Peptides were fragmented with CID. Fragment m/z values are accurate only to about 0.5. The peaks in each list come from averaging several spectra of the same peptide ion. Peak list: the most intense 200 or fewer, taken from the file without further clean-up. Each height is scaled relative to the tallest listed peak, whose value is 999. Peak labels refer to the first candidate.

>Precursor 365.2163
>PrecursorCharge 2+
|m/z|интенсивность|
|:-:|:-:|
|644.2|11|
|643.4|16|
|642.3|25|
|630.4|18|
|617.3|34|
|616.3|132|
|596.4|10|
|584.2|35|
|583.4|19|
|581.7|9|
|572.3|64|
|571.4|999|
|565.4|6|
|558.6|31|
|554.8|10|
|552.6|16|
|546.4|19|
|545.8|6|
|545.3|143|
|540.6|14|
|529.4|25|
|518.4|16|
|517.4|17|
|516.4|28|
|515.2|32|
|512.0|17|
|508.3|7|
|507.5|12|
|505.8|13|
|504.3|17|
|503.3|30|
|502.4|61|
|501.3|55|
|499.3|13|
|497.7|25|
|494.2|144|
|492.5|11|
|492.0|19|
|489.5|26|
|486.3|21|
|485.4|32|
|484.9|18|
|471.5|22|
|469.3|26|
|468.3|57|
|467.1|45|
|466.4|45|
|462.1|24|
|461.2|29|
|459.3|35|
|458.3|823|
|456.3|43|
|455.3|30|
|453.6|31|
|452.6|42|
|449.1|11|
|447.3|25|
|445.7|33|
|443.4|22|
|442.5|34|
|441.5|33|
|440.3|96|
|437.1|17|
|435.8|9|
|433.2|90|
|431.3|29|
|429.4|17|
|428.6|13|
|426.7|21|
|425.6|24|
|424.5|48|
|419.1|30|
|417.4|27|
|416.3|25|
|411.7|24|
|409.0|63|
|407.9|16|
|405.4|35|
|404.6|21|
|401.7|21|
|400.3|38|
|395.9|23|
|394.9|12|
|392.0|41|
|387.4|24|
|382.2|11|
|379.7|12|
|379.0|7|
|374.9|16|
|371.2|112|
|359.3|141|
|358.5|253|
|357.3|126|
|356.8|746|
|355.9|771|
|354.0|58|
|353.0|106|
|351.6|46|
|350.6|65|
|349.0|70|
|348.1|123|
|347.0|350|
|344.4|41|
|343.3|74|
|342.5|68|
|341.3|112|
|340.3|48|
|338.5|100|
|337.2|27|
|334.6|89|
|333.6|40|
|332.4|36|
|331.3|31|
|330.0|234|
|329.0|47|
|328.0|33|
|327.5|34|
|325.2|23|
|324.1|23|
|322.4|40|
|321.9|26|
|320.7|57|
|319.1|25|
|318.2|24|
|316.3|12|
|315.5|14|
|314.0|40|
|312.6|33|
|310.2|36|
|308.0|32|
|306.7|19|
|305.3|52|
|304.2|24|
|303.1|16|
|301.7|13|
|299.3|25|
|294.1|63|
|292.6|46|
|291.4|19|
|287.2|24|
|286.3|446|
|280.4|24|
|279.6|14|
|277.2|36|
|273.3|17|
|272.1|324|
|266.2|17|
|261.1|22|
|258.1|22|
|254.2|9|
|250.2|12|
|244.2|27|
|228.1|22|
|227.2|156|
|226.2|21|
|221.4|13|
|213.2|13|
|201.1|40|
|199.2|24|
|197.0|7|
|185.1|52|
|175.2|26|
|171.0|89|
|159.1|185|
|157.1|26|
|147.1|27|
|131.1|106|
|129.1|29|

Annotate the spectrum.
175.2 (y1); 371.2 (y3); 458.3 (y4); 571.4 (y5); 286.3 (y5++); 159.1 (b2); 341.3 (b4-H2O); 131.1 (a2); 244.2 (a3); 272.1 (y2 or b3); 440.3 (b5-H2O or y4-H2O); 355.9 (precursor-H2O++); 459.3 (y4 isotope); 572.3 (y5 isotope)

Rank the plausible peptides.
SALSVPR
Conf.: fairly high, 95%

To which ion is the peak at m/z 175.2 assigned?
The annotation at m/z 175.2 is y1, which stands for the last residue (R), charge 1+.

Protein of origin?
Uncharacterized AAA domain-containing protein C24B10.10c (SPCC24B10.10c, Q9P7J5), residues 303 to 309.

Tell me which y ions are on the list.
y1, y3, y4 and y5.

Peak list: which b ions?
b2.